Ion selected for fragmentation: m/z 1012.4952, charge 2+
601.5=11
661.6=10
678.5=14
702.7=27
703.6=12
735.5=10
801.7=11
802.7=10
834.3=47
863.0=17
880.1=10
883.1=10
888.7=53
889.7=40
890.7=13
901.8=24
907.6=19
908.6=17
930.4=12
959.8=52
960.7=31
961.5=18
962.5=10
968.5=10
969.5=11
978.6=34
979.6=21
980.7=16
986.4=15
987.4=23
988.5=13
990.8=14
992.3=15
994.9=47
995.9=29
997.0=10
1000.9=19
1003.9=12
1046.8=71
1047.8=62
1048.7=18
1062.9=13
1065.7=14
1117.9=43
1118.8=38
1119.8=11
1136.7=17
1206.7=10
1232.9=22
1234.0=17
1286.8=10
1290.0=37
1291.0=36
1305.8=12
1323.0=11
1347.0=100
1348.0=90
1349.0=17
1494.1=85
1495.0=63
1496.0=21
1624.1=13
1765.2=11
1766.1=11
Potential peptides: {"ANDTEFGGDASASVTELVLK": "99%"}
Mods: none | Formula: C86H138N22O34 | Theoretical neutral mass: 2022.9746 Da | Precursor error: +0.6 ppm | Explained intensity: 59% | Cleavages seen: 11 of 19 | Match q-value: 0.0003 | Residues the ladder does not order: A1-E5, E16-K20
Peak annotations: 601.5 [y5], 702.7 [y6], 801.7 [y7], 888.7 [y8], 959.8 [y9], 1046.8 [y10], 1117.9 [y11], 1232.9 [y12], 1290.0 [y13], 1347.0 [y14], 1494.1 [y15], 678.5 [b6], 735.5 [b7], 907.6 [b9], 978.6 [b10], 1065.7 [b11], 1136.7 [b12], 661.6 [b6-17], 1206.7 [b13-17], 1003.9 [prec-18^2], 703.6 [y6 iso1], 960.7 [y9 iso1], 979.6 [b10 iso1], 1118.8 [y11 iso1], 1234.0 [y12 iso1], 1291.0 [y13 iso1], 1348.0 [y14 iso1], 1495.0 [y15 iso1]

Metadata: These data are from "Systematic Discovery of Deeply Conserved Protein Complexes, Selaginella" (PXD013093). Organism of origin: Selaginella moellendorffii. Sample details: run type: fraction series; material: green tissue; extract: native protein extract, size exclusion chromatography; fraction: SEC fraction 30. enzyme=trypsin. Tandem mass spectra were obtained on Orbitrap Fusion Lumos. Expect fragment mass errors of up to 0.5 m/z.